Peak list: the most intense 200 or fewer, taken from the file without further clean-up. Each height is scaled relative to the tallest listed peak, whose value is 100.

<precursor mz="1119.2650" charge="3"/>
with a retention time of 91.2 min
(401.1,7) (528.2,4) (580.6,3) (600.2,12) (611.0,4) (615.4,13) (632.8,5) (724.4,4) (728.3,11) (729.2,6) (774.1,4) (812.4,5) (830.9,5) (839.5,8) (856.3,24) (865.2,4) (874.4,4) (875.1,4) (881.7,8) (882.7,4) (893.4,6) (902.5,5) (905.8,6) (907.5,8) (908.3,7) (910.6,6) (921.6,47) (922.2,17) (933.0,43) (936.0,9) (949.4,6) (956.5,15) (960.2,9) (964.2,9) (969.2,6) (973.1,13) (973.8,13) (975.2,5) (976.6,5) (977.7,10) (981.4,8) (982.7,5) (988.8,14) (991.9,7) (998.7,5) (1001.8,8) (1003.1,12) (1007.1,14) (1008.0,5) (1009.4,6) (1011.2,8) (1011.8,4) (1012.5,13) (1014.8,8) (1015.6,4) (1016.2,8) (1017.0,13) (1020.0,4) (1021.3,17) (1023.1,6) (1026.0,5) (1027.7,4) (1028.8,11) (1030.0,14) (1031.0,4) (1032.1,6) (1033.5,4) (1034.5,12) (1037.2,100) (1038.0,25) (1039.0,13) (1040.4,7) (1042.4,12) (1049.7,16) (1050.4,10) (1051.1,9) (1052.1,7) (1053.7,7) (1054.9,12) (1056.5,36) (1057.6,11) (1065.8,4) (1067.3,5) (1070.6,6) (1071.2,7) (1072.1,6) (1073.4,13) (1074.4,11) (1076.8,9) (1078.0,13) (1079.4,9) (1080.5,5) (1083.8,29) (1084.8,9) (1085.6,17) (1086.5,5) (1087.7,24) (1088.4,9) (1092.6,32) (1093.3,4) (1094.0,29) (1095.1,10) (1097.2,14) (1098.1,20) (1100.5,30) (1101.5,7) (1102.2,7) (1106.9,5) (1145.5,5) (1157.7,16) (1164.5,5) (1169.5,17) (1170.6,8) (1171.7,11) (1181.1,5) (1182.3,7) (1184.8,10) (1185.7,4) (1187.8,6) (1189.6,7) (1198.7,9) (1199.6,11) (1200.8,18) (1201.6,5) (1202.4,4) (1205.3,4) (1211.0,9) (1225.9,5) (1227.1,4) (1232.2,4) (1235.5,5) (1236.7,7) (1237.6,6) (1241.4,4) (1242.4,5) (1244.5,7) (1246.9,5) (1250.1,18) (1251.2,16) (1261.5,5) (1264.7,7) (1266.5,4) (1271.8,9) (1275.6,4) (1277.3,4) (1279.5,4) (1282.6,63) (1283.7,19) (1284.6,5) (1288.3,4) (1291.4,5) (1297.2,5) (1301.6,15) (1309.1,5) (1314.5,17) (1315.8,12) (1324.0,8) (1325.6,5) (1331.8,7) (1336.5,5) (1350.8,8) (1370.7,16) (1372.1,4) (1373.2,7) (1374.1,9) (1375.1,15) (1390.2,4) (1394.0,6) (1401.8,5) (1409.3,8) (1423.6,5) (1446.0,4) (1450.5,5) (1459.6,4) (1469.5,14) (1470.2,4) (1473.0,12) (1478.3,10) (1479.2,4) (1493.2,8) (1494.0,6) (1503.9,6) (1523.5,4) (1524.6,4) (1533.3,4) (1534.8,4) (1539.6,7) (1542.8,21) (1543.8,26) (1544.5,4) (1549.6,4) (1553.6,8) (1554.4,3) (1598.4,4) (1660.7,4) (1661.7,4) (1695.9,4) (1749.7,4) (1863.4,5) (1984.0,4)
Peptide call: LRVELLSASSLLPLDSN(deam)GSSDPFVQLTLEPR via the M+1 peak
Reliability: 85%
Elemental formula: C148H244N38O50
Calculated monoisotopic mass: 3353.7719 Da
Intensity explained: 25%
Bond coverage: 14 of 30
Neutral mass: 3354.773 Da (M+1 peak)
Order not fixed by the main ion series: L1-R2, V3-L6, S7-S10, P13-D15, N17-S19, S20-D21, P22-F23, T27-L28, E29-R31
Annotation: 401.1: y3, 615.4: y5, 728.3: y6, 856.3: y7, 1199.6: y10, 600.2: y10++, 1660.7: y15, 830.9: y15++, 874.4: y16++, 1037.2: y19++, 1094.0: y20++, 1543.8: y29++, 724.4: b6, 1056.5: b10, 1169.5: b11, 1282.6: b12, 977.7: b19++, 1200.8: b23++, 1250.1: b24++, 1370.7: b26++, 1314.5: y11 or b25++, 729.2: y6 13C, 1057.6: b10 13C, 1170.6: b11 13C, 1283.7: b12 13C, 1661.7: y15 13C

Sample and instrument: Enzymatic digestion was performed using trypsin. The spectra were recorded with CID fragmentation. Low-resolution MS/MS; allow 0.5 m/z on fragment masses.